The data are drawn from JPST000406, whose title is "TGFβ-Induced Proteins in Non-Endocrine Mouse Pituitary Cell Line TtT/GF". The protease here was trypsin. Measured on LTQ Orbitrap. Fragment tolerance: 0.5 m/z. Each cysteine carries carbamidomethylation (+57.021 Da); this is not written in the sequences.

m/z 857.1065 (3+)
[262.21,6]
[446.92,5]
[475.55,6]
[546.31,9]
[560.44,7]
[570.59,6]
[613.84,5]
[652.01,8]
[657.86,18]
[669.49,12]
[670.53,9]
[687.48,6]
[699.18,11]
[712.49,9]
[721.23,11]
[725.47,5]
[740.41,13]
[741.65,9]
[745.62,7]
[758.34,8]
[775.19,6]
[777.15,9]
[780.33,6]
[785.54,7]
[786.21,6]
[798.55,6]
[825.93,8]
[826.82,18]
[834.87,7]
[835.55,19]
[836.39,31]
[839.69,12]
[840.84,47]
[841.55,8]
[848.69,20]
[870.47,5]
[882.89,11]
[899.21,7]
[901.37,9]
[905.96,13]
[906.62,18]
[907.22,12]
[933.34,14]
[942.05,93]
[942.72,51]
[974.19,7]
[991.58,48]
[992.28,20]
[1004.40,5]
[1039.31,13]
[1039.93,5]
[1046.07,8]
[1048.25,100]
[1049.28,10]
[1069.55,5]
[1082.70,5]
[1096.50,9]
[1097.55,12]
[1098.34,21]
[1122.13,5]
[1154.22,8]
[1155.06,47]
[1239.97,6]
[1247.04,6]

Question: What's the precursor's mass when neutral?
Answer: From (m/z − 1.00728) × 3 we get 2568.298 Da.

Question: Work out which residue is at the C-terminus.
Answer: R, that is, arginine.

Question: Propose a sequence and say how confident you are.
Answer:
1. TCNVLVALEQQSPDIAQGVHLDR[Label:13C(6)], probability 99%

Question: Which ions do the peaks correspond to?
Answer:
| m/z | ion |
|---|---|
| 262.21 | b2 |
| 546.31 | y4 |
| 613.84 | y11++ |
| 687.48 | b6 |
| 699.18 | y19+++ |
| 721.23 | y13++ or b13++ |
| 740.41 | b7-H2O |
| 758.34 | b7 |
| 785.54 | y14++ |
| 825.93 | b15-H2O++ |
| 834.87 | b15++ |
| 870.47 | b16++ |
| 901.37 | y8 |
| 906.62 | y16++ |
| 942.05 | y17++ |
| 991.58 | y18++ |
| 1039.31 | y19-H2O++ |
| 1048.25 | y19++ |
| 1097.55 | y20++ |
| 1155.06 | y21++ |

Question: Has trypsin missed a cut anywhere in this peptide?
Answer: It has none.

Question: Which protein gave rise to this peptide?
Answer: S-adenosylmethionine synthase isoform type-2 (Mat2a, Q3THS6), residues 103 to 125.

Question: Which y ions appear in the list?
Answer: y4, y8, y11, y14, y16, y17, y18, y19, y20 and y21.

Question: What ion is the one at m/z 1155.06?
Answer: Assignment for m/z 1155.06: y21++, i.e. the last 21 residues (NVLVALEQQSPDIAQGVHLDR), charge 2+.